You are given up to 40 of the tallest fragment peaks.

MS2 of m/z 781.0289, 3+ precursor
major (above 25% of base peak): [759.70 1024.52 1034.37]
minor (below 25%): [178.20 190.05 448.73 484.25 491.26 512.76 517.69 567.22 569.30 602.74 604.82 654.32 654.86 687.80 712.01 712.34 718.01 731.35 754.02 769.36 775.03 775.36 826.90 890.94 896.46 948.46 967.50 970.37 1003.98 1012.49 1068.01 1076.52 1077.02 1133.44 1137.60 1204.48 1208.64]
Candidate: [Acetyl]-M[Oxidation]QQDKDDDVALGANKYGTRSA (0.99)
Modifications: acetylation on the N-terminus and oxidation on M1; Chemical formula: C95H153N29O38S; Calculated mass: 2340.0652 Da; Matched intensity: 88%; Backbone bonds with an ion: 13 of 20; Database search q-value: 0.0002; Protein match: Uncharacterized protein (LOC112281367, A9SPX3); Organism: Physcomitrium patens
Peak identities: y5 at 491.26, y6 at 654.32, y8 at 896.46, y8++ at 448.73, y9 at 967.50, y9++ at 484.25, y10 at 1024.52, y10++ at 512.76, y11 at 1137.60, y11++ at 569.30, y12 at 1208.64, y12++ at 604.82, y16++ at 826.90, y17++ at 890.94, y18++ at 948.46, y19++ at 1012.49, y20++ at 1076.52, y20+++ at 718.01, b1 at 190.05, b8 at 1034.37, b8++ at 517.69, b9 at 1133.44, b9++ at 567.22, b10 at 1204.48, b10++ at 602.74, b12++ at 687.80, y19-NH3++ at 1003.98, y20-NH3++ at 1068.01, b8-CH4SO at 970.37, precursor-CH4SO+++ at 759.70, precursor-H2O+++ at 775.03, precursor-NH3+++ at 775.36, y20++ isotope at 1077.02

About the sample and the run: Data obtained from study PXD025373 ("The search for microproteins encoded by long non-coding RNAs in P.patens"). Species sampled: Physcomitrium patens. Sample conditions: material: gametophore; extract: endogenous peptides. These peptides were analyzed without prior protease digestion. Tandem mass spectra were obtained on Q Exactive HF by means of HCD fragmentation.